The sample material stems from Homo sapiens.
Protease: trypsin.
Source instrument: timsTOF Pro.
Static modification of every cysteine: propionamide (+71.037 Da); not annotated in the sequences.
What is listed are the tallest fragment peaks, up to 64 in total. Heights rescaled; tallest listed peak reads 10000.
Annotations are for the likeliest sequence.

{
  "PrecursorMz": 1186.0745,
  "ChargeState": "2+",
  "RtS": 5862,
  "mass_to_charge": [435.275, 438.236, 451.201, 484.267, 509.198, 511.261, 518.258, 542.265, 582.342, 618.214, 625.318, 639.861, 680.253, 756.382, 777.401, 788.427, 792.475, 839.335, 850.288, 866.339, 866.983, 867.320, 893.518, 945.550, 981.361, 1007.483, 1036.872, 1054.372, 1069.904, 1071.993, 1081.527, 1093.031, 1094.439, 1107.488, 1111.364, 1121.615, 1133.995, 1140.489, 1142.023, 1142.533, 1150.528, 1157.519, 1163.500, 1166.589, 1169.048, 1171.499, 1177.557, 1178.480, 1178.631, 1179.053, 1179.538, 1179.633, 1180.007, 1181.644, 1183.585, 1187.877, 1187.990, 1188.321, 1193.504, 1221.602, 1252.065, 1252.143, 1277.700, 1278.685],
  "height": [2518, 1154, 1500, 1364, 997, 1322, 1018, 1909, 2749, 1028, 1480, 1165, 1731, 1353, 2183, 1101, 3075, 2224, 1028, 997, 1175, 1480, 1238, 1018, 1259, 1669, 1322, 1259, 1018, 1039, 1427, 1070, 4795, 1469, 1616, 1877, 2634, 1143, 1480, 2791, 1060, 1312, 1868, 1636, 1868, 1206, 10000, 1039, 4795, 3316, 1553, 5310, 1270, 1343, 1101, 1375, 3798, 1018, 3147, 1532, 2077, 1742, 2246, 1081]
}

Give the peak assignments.
435.275 [y3], 582.342 [y4], 792.475 [y6], 893.518 [y7], 1121.615 [y9], 1178.631 [y10], 1277.700 [y11], 509.198 [b4], 680.253 [b6], 866.339 [b7], 981.361 [b8], 1094.439 [b9], 1193.504 [b10], 1177.557 [precursor-NH3(2+)], 1179.633 [y10 13C]

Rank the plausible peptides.
YTEDGNWDLVGNNTPIFFIR
Chance of being right: 0.99

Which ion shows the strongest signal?
The ion observed at m/z 1177.557 is precursor-NH3(2+). It represents the whole peptide after loss of ammonia.

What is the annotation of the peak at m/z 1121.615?
At m/z 1121.615 the ion is y9, which denotes the last 9 residues (NNTPIFFIR), charge 1+.